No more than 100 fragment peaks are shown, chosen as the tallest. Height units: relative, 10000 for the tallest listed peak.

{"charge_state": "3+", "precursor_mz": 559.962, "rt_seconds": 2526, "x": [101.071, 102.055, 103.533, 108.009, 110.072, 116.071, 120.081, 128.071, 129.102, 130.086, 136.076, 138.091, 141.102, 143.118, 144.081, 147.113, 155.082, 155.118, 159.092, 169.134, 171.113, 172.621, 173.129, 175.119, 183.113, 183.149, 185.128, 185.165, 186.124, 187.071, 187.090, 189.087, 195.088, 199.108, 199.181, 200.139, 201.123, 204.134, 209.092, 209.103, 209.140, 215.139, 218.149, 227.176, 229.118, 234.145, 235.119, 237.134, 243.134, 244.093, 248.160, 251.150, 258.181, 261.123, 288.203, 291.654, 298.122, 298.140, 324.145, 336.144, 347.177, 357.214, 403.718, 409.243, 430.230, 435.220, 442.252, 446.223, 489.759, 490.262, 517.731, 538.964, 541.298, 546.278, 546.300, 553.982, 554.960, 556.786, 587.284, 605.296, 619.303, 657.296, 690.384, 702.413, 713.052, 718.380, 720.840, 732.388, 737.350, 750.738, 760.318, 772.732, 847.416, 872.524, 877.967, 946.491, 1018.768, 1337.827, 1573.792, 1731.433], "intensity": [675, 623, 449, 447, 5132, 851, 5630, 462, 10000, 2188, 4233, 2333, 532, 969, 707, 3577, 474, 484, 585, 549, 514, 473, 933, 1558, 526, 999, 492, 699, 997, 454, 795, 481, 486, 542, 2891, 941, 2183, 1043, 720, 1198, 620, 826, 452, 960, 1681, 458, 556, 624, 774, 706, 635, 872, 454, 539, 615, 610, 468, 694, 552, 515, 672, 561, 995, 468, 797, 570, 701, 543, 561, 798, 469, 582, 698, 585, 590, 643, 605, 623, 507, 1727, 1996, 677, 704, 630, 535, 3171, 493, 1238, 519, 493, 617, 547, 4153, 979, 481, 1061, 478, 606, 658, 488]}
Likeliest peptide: KVETM[Oxidation]LLDLENQTK
How sure: firm, 99%
Modifications: oxidation on M5; Explained intensity: 33%; Backbone bonds with an ion: 9 of 13; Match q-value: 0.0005; Protein match: Methyl-accepting chemotaxis protein McpC (mcpC, P54576); Position in protein: 456-469; Residues the ladder does not order: K1-E3, T4-M5, N11-Q12
Ions assigned: 101.071 -> imm(Q), 102.055 -> imm(E), 116.071 -> y2-NH3^2, 129.102 -> y1-H2O, 130.086 -> y1-NH3, 147.113 -> y1, 248.160 -> y2, 357.214 -> b3, 490.262 -> y4, 541.298 -> b5-CH4SO, 587.284 -> b5-H2O, 605.296 -> b5, 619.303 -> y5, 690.384 -> a6, 718.380 -> b6, 732.388 -> y6, 847.416 -> y7, 946.491 -> b8

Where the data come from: Source organism: Bacillus subtilis subsp. subtilis str. 168. Sample conditions: strain: 168; material: cell debris (insoluble fraction); treatment: in-cell crosslinking with DSSO; fraction: SCX 14. Protein digestion was performed with trypsin. Mass spectrometer: Q Exactive HF.